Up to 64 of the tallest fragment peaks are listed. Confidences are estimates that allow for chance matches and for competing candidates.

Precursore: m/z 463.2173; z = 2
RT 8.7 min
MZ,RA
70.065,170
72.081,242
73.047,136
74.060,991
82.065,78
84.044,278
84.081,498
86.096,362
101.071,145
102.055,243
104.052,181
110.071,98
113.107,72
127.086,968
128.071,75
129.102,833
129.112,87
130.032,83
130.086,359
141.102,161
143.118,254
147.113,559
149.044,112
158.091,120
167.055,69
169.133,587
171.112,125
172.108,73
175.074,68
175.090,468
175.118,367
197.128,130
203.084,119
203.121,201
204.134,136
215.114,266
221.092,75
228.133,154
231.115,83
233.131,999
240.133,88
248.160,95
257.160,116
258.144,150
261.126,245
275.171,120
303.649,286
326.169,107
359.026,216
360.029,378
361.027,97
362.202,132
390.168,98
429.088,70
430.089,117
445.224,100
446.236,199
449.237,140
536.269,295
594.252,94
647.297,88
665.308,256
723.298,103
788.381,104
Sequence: M[Oxidation]LESSSQK (very high)
Formula: C36H64N10O16S
Precursor mass error: -2.4 ppm
Bonds covered: 6 of 7
From protein: ER membrane protein complex subunit 4 (EMC4, Q5J8M3)
Species: Homo sapiens
Precursor neutral mass: 924.420 Da
Stretches of unproven order: M1-L2
Labelled peaks:
y1+ 147.11
y2+ 275.17
y3+ 362.20
y4+ 449.24
y5+ 536.27
y6+ 665.31
b2+ 261.13
b3+ 390.17
y1-H2O+ 129.10
y1-NH3+ 130.09
y2-H2O+ 257.16
y2-NH3+ 258.14
y6-H2O+ 647.30
b2-CH4SO+ 197.13
b3-CH4SO+ 326.17
a2+ 233.13
Imm-E-H2O 84.04
Imm-K-NH3 84.08
Imm-L/I 86.10
Imm-Q 101.07
Imm-E 102.06
Imm-M 104.05

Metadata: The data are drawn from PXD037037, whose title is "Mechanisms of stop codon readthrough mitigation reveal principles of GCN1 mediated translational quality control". Species listed for the study: Caenorhabditis elegans and Homo sapiens. The study examines how metazoan cells clear proteins made by stop codon readthrough into the 3′UTR, involving the BAG6 chaperone complex and the ribosome collision sensor GCN1. Proteomics covers affinity pull-downs (GFP-Trap interactome and mRNA pull-down of a YFP reporter) from C. elegans and samples from human HEK293 cells. Digestion protease: trypsin. The mass spectrometer used was Q Exactive HF, with HCD as the fragmentation method.